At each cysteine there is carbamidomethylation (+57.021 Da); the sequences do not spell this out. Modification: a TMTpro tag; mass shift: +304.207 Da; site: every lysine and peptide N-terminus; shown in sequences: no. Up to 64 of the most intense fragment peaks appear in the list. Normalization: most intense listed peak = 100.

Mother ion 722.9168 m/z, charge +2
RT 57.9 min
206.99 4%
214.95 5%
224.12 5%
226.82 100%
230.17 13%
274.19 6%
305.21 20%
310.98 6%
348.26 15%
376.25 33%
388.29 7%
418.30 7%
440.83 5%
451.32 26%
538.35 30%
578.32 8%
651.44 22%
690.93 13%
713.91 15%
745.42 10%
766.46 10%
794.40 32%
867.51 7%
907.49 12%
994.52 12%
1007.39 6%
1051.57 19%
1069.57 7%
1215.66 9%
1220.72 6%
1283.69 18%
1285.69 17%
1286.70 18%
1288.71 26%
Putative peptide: AW(ox)TDISK
Probability correct: 90%
PTMs: oxidation on W2
Elemental formula: C53[13C]14H107N11[15N]4O19
Species: Bdellovibrio bacteriovorus
Explained peaks: y1 451.32, y2 538.35, y3 651.44, y4 766.46, y5 867.51, y6 1069.57, b1 376.25, b2 578.32, b4 794.40, b5 907.49, b6 994.52, y6-H2O 1051.57, a1 348.26, precursor-H2O²⁺ 713.91, whole tag 305.21

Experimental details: Proteins were subjected to digestion with trypsin. The mass spectrometer was Orbitrap Fusion Lumos.